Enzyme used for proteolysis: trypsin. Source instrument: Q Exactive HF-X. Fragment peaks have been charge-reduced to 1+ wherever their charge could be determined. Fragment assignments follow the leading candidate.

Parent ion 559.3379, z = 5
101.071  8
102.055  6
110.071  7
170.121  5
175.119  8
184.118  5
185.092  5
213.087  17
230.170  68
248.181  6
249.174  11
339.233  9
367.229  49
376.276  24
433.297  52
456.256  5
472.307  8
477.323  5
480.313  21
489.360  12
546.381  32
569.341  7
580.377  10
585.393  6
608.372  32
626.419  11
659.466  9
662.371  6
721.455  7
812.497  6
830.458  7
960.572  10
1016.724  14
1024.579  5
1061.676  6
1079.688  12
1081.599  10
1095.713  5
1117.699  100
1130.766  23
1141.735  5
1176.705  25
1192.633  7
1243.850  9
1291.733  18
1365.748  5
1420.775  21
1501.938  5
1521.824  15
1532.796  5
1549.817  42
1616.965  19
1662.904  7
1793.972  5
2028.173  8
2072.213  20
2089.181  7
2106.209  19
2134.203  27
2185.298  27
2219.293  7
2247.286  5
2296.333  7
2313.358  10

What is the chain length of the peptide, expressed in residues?
The peptide has 18 residues.

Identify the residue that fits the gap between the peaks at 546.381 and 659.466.
The peaks are 113.085 apart, matching leucine or isoleucine (L/I) with residue mass 113.084.

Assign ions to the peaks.
376.276	y1
433.297	y2
546.381	y3
659.466	y4
1016.724	y5
1130.766	y6
1243.850	y7
1501.938	y9
1616.965	y10
2072.213	y14
2185.298	y15
2313.358	y16
367.229	b1
184.118	b1^2
480.313	b2
608.372	b3
721.455	b4
1061.676	b7
1176.705	b8
1291.733	b9
1420.775	b10
1549.817	b11
1662.904	b12
2134.203	b14
2247.286	b15
2296.333	y16-NH3
1532.796	b11-NH3
339.233	a1
580.377	a3
1521.824	a11
2106.209	a14
2219.293	a15
456.256	internal AIRN[+0.9840]
472.307	internal NK[+229.1629]
585.393	internal LNK[+229.1629]
101.071	immonium Q
102.055	immonium E
110.071	immonium H
230.170	whole tag

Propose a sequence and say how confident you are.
{"[+229.1629]-HLQLAIRN[+0.9840]DEELNK[+229.1629]LLGK[+229.1629]": 0.98}

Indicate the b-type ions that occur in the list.
b1, b2, b3, b4, b7, b8, b9, b10, b11, b12, b14 and b15.

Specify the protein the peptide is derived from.
Histone H2A type 1-D (H2AC7, P20671), residues 83 to 100 (other genes whose proteins hold it: 6).